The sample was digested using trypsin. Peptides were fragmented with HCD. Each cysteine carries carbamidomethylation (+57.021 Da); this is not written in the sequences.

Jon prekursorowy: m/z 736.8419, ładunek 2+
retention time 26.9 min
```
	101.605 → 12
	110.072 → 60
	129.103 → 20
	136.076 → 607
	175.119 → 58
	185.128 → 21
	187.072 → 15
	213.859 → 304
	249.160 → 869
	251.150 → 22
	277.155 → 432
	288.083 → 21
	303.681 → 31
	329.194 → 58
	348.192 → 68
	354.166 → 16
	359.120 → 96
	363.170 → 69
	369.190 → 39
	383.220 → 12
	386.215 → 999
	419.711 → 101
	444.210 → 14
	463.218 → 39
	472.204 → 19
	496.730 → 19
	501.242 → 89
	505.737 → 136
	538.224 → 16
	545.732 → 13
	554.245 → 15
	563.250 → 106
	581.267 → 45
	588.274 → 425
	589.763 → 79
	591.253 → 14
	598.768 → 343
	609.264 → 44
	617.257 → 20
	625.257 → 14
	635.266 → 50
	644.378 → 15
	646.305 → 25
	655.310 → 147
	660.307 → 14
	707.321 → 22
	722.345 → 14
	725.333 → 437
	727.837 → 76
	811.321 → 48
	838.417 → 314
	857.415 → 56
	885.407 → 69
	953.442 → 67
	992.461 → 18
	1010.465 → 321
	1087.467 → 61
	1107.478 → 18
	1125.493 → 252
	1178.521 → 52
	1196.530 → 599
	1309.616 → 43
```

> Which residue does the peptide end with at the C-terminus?
Arginine (R).

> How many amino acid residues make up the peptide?
14 residues.

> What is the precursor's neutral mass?
Applying (m/z − 1.00728) × 2 yields 1471.669 Da.

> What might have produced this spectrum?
{"YLADGDLHSDGPGR": "99%"}

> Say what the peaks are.
386.215 y(4), 249.160 a(2), 136.076 Y immonium, 1196.530 y(12), 725.333 y(7), 277.155 b(2), 588.274 y(6), 598.768 y(12)(2+), 1010.465 y(10), 838.417 y(8), 1125.493 y(11), 655.310 y(13)(2+), 505.737 y(10)(2+), 563.250 y(11)(2+), 419.711 y(8)(2+), 359.120 internal ADGD, 501.242 y(5), 589.763 y(12)-H2O(2+), 727.837 prec-H2O(2+), 363.170 y(7)(2+), 885.407 b(8), 348.192 b(3), 953.442 y(9), 1087.467 b(10), 110.072 H immonium, 329.194 y(3), 175.119 y(1), 857.415 a(8), 1178.521 y(12)-H2O, 635.266 b(6), 1309.616 y(13), 463.218 b(4), 369.190 y(4)-NH3, 646.305 y(13)-H2O(2+), 251.150 internal LH, 707.321 y(7)-H2O, 288.083 internal DGD, 185.128 internal LA, 617.257 b(6)-H2O, 496.730 y(10)-H2O(2+), 1107.478 y(11)-H2O, 992.461 y(10)-H2O, 354.166 y(7)-H2O(2+), 187.072 internal AD, 554.245 y(11)-H2O(2+)

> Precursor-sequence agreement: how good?
From the calculated m/z, 736.8419, an error of +0.1 ppm follows.

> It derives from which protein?
Claspin (CLSPN, Q9HAW4, Homo sapiens), residues 1121 to 1134; number of other genes with the same peptide: 1.